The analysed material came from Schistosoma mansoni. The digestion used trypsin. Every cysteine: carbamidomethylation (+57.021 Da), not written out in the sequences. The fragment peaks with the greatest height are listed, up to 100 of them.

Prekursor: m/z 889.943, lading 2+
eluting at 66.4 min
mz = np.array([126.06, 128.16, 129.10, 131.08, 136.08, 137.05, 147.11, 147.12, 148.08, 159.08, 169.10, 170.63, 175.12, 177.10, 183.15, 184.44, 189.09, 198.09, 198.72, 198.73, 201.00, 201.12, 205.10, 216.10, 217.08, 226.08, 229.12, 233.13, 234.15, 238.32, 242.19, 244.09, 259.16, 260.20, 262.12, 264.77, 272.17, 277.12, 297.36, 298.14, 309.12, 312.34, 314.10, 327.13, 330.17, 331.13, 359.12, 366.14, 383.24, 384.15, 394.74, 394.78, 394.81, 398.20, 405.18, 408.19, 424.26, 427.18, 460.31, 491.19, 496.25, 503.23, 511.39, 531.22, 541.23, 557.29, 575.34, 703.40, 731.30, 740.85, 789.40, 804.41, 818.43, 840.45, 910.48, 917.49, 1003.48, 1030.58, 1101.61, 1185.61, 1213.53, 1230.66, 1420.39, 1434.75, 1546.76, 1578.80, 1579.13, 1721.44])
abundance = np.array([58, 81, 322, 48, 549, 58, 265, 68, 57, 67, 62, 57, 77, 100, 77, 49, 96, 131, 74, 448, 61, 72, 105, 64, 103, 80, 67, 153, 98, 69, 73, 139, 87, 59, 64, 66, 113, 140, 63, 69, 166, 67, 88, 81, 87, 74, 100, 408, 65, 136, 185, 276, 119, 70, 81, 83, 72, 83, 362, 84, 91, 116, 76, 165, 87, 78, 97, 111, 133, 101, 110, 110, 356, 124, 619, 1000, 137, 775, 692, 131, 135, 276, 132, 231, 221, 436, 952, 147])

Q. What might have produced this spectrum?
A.
1. EGGTGFEAIVDQDSLLK (prob. 99%)

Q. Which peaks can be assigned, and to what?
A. y1-H2O at 129.10; y1 at 147.11; a2 at 159.08; a3 at 216.10; b3-H2O at 226.08; y2-H2O at 242.19; b3 at 244.09; y2 at 260.20; b4-H2O at 327.13; int(QDS) at 331.13; int(DQD) at 359.12; b5-H2O at 384.15; int(GFEA) at 405.18; y4 at 460.31; b6-H2O at 531.22; y5 at 575.34; y6 at 703.40; b8-H2O at 731.30; y7 at 818.43; y8 at 917.49; y9 at 1030.58; y10 at 1101.61; y11 at 1230.66; y13 at 1434.75

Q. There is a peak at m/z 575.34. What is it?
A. The ion observed at m/z 575.34 is y5. It represents the last 5 residues (DSLLK), charge 1+.

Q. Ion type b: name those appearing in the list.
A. b3.